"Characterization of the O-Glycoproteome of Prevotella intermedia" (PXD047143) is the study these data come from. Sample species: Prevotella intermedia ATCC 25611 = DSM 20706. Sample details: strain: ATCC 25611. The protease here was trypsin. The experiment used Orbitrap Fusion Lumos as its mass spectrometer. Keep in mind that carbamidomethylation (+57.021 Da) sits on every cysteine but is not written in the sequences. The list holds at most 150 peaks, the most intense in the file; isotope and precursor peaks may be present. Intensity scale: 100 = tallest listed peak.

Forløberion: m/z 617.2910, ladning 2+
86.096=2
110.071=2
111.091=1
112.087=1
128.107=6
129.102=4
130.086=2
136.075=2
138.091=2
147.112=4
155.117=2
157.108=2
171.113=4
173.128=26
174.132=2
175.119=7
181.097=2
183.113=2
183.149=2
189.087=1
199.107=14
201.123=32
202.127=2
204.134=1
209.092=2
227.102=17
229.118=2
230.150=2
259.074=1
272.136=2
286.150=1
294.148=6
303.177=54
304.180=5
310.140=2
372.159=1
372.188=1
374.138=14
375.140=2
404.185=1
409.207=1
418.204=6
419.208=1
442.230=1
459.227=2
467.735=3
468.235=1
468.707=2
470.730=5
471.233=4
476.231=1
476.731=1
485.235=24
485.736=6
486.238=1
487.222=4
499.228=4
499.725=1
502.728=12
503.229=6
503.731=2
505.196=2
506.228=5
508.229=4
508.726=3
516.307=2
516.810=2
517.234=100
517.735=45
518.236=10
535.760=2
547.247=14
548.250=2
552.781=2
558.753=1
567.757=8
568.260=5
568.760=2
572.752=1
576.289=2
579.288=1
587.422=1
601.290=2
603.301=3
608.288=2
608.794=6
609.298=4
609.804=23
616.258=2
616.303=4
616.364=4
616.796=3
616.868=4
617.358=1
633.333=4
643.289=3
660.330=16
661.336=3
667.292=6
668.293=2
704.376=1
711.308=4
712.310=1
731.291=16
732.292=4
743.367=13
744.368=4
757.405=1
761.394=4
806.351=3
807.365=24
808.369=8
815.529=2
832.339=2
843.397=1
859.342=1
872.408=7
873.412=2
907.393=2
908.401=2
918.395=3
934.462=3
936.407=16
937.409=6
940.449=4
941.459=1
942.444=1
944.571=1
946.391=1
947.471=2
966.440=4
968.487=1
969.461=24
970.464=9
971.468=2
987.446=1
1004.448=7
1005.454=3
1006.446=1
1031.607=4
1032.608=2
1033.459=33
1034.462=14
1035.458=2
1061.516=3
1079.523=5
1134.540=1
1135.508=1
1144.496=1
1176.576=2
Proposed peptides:
- VTPEM(ox)IEDQR, 0.99
Error: -2.6 ppm
Explained intensity: 73%
Bond coverage: 9 of 9
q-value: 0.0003
Protein: Probable butyrate kinase (buk, A0A2D3L8W8)
Residues: 88-97
Precursor neutral mass: 1232.567 Da
Order not shown by the fragments: none
Assignments: immonium L/I 86.096; immonium R-NH3 112.087; y1-H2O 157.108; internal-TP-CO 171.113; a2 173.128; a2 M+1 174.132; y1 175.119; internal-TP-H2O 181.097; b2-H2O 183.113; internal-TP 199.107; b2 201.123; b2 M+1 202.127; internal-PE-H2O 209.092; internal-PE 227.102; y2-NH3 286.150; y2 303.177; y2 M+1 304.180; y6-CH4SO 2+ 372.188; internal-PEM(ox) 374.138; internal-PEM(ox) M+1 375.140; y6 2+ 404.185; b4-H2O 409.207; y3 418.204; y3 M+1 419.208; y7 2+ 468.707; y8-CH4SO 2+ 485.235; y8-CH4SO 2+ M+1 485.736; y8-CH4SO 2+ M+2 486.238; internal-PEM(ox)I 487.222; internal-M(ox)IED 505.196; y8-H2O 2+ 508.229; y8-H2O 2+ M+1 508.726; y8 2+ 517.234; y8 2+ M+1 517.735; y8 2+ M+2 518.236; y9-CH4SO 2+ 535.760; y4 547.247; y4 M+1 548.250; y9-H2O 2+ 558.753; y9 2+ 567.757; y9 2+ M+1 568.260; y9 2+ M+2 568.760; prec-H2O 2+ 608.288; y5 660.330; y5 M+1 661.336; internal-PEM(ox)IED 731.291; internal-PEM(ox)IED M+1 732.292; y6-CH4SO 743.367; y6-CH4SO M+1 744.368; y6 807.365; y6 M+1 808.369; y7-CH4SO 872.408; y7-CH4SO M+1 873.412; y7-H2O 918.395; y7 936.407; y7 M+1 937.409; y8-CH4SO 969.461; y8-CH4SO M+1 970.464; y8-CH4SO M+2 971.468; y8 1033.459; y8 M+1 1034.462; y8 M+2 1035.458
Likely also present: DLPTYHPDM(ox)K, charge 2, m/z 616.78; its peaks: y1 147.112; b2 229.118; y2 294.148; y4 506.228; y5 643.289; y6 806.351; y7 907.393; y8 1004.448